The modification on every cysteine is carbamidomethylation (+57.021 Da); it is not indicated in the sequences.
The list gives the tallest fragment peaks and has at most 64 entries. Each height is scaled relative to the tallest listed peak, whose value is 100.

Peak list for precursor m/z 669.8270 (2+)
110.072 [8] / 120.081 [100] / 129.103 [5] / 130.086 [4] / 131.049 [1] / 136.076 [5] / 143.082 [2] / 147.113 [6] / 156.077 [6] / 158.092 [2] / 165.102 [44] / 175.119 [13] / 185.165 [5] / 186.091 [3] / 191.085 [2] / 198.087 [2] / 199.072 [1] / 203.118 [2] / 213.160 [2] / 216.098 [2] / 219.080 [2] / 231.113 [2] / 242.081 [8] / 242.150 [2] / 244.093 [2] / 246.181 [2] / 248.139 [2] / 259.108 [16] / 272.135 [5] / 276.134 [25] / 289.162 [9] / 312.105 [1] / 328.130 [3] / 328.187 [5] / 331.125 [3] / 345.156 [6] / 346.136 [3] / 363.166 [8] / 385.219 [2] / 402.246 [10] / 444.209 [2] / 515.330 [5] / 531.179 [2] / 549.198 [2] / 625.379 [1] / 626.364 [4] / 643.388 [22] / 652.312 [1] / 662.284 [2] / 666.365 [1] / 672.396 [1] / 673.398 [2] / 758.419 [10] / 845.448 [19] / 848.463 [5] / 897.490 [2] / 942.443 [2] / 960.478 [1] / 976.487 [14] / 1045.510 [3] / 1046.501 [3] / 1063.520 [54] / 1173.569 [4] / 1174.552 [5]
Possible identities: {"FQSMSDQIINR": 0.99}
Modifications: none
Calculated monoisotopic mass: 1337.6398 Da
Precursor mass error: -0.3 ppm
Cleavages seen: 9 of 10
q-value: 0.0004
Neutral mass: 1337.639 Da
Order not fixed by the main ion series: F1-Q2
Fragment matches: 120.081 [immonium F] | 158.092 [y1-NH3] | 175.119 [y1] | 191.085 [int. SM-CO] | 198.087 [int. QS-H2O] | 216.098 [int. QS] | 219.080 [int. SM] | 242.150 [int. QI] | 244.093 [int. DQ] | 248.139 [a2] | 259.108 [b2-NH3] | 272.135 [y2-NH3] | 276.134 [b2] | 289.162 [y2] | 331.125 [int. SDQ] | 345.156 [b3-H2O] | 346.136 [b3-NH3] | 363.166 [b3] | 385.219 [y3-NH3] | 402.246 [y3] | 444.209 [int. SDQI] | 515.330 [y4] | 626.364 [y5-NH3] | 643.388 [y5] | 758.419 [y6] | 845.448 [y7] | 976.487 [y8] | 1045.510 [y9-H2O] | 1046.501 [y9-NH3] | 1063.520 [y9] | 1173.569 [y10-H2O] | 1174.552 [y10-NH3]

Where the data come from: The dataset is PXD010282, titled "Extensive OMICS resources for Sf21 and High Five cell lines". Species in the dataset: Spodoptera frugiperda and Trichoplusia ni. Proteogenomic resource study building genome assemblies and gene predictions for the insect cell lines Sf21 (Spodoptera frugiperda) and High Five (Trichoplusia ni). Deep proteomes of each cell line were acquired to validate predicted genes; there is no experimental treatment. Experimental condition: strain: Sf21; material: cells; extract: tryptic peptides, high pH reversed-phase prefractionated; method: MaxQuant Andromeda peak list, HCD FTMS. The digest was prepared with trypsin. These are deconvoluted peaks, so an ion of higher charge, the precursor included, can appear at its 1+ m/z.